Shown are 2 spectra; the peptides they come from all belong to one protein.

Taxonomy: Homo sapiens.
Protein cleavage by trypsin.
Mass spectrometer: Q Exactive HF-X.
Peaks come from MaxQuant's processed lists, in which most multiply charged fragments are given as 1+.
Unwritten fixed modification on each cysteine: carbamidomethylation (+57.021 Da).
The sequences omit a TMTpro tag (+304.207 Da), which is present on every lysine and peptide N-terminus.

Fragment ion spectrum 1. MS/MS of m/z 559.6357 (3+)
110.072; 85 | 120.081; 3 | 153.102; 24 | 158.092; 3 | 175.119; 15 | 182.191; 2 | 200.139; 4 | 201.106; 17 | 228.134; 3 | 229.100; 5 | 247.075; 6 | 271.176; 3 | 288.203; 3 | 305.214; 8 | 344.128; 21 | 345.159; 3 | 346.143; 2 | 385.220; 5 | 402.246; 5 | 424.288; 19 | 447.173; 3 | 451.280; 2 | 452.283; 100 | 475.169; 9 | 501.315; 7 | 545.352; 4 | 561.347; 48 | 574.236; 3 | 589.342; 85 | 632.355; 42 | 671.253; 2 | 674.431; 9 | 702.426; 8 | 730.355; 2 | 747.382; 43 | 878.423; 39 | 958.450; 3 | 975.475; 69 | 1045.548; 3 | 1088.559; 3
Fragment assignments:
mz,ion
175.119,y1 +R
288.203,y2 +I
402.246,y3 +N
501.315,y4 +V
632.355,y5 +M
747.382,y6 +D
878.423,y7 +M
975.475,y8 +P
1088.559,y9 +L
452.283,b1 +F
589.342,b2 +H
702.426,b3 +L
1045.548,b6 +PMD
158.092,y1-NH3
271.176,y2-NH3
385.220,y3-NH3
730.355,y6-NH3
958.450,y8-NH3
424.288,a1
561.347,a2
674.431,a3
200.139,int NI-CO
201.106,int PM-CO
228.134,int NI
229.100,int PM
247.075,int MD
344.128,int PMD
345.159,int MVN
346.143,int DMV
475.169,int PMDM
574.236,int PMDMV
110.072,Imm-H
120.081,Imm-F
305.214,tag ion
ID: FHLPMDMVNIR
Assignment confidence: confident

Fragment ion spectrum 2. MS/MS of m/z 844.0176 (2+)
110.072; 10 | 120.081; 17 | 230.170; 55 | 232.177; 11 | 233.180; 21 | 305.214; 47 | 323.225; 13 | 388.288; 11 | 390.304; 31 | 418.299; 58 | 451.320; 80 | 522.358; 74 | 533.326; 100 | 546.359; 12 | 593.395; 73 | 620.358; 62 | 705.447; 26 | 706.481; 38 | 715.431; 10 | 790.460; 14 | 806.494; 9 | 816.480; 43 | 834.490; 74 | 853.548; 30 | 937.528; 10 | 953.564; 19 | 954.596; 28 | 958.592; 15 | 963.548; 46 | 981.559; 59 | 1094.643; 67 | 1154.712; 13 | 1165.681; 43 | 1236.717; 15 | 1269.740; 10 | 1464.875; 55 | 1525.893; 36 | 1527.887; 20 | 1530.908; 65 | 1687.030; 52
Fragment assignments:
mz,ion
451.320,y1 +K
522.358,y2 +A
593.395,y3 +A
706.481,y4 +L
853.548,y5 +F
954.596,y6 +T
1154.712,y8 +SL
1269.740,y9 +D
418.299,b1 +L
533.326,b2 +D
620.358,b3 +S
834.490,b5 +LT
981.559,b6 +F
1094.643,b7 +L
1165.681,b8 +A
1236.717,b9 +A
715.431,b4-H2O
816.480,b5-H2O
963.548,b6-H2O
390.304,a1
806.494,a5
953.564,a6
1687.030,precursor
120.081,Imm-F
305.214,tag ion
ID: LDSLTFLAAK
Assignment confidence: confident

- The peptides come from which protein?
  Nebulin-related-anchoring protein (NRAP, Q86VF7).